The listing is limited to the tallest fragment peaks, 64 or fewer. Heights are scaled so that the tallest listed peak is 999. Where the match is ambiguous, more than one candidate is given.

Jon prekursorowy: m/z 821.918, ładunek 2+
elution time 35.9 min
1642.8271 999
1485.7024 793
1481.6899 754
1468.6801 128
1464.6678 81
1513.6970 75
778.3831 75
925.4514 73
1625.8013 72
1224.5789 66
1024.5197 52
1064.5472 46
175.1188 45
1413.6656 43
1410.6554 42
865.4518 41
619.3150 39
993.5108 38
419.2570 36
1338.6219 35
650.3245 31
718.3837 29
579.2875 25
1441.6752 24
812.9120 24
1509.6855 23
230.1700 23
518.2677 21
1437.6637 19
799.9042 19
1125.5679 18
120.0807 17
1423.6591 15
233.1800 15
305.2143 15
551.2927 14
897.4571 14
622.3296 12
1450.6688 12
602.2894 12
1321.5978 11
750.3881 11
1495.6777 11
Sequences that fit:
#1 (+304.21)-NC(+57.02)AQFVTGSQAR (99%)
PTMs: a TMTpro tag on the N-terminus and carbamidomethylation on C2
Chemical formula: C62[13C]7H112N20[15N]2O22S
Calculated monoisotopic mass: 1641.8218 Da
Cleavages seen: 8 of 11
From protein: ATP synthase peripheral stalk subunit d, mitochondrial (Atp5pd, P31399)
Precursor neutral mass: 1641.821 Da
Order not fixed by the main ion series: G8-A11
Peak identities:
m/z 120.0807: immonium F
m/z 175.1188: y1
m/z 305.2143: tag ion
m/z 419.2570: b1
m/z 518.2677: y5
m/z 551.2927: a2
m/z 579.2875: b2
m/z 602.2894: y6-NH3
m/z 619.3150: y6
m/z 622.3296: a3
m/z 650.3245: b3
m/z 718.3837: y7
m/z 750.3881: a4
m/z 778.3831: b4
m/z 812.9120: p-H2O++
m/z 865.4518: y8
m/z 897.4571: a5
m/z 925.4514: b5
m/z 993.5108: y9
m/z 1024.5197: b6
m/z 1064.5472: y10
m/z 1125.5679: b7
m/z 1224.5789: y11
m/z 1642.8271: p

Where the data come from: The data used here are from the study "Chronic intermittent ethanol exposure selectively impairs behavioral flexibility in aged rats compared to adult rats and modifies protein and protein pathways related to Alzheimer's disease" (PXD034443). The sample was taken from Rattus norvegicus. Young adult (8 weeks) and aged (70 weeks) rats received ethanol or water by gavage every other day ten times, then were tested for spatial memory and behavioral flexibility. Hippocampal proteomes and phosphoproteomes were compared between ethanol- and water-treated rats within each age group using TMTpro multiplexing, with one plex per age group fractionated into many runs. Conditions of this sample: material: hippocampus; time: aged (70 weeks old at start); tmt mix: ethanol gavage and water gavage rats; fraction: 1. Digested with trypsin. Mass spectrometer: Q Exactive HF.